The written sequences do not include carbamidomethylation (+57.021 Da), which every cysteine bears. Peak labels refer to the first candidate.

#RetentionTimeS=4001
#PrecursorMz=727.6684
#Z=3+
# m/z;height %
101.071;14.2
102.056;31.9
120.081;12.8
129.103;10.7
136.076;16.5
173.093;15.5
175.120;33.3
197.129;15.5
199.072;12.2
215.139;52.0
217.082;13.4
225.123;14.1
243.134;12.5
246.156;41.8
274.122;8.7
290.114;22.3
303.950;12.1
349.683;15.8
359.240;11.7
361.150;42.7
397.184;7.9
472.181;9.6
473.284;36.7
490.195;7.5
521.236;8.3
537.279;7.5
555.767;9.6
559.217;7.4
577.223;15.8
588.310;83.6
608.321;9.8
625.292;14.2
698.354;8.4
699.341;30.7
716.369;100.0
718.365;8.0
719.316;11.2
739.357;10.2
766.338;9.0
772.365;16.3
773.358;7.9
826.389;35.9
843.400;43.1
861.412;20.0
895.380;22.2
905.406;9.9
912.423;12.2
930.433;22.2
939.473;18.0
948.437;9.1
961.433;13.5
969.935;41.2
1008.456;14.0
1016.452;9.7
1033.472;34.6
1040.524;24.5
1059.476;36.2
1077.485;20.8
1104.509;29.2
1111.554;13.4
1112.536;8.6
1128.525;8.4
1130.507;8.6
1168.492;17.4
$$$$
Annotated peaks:
101.07,Q immonium
102.06,a1
120.08,F immonium
136.08,Y immonium
175.12,y1
199.07,int(SE-H2O)
215.14,a2
217.08,int(SE)
225.12,b2-H2O
243.13,b2
246.16,y2
349.68,y6-H2O^2
359.24,y3
473.28,y4
588.31,y5
625.29,b5-H2O
698.35,y6-H2O
699.34,y6-NH3
716.37,y6
772.37,b6-H2O
843.40,b7-H2O
861.41,b7
905.41,y16^2
930.43,b8-H2O
948.44,b8
969.94,y17^2
1016.45,y9-NH3
1033.47,y9
1059.48,b9-H2O
1077.49,b9
1104.51,y10
1130.51,b10-H2O
First choice: ELEDRFASEAN(-17.03)GYQDNIAR, 0.70

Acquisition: The sample comes from Mus musculus. The protein sample was treated with trypsin for digestion. Spectra were acquired by HCD fragmentation; the instrument was Q Exactive HF-X.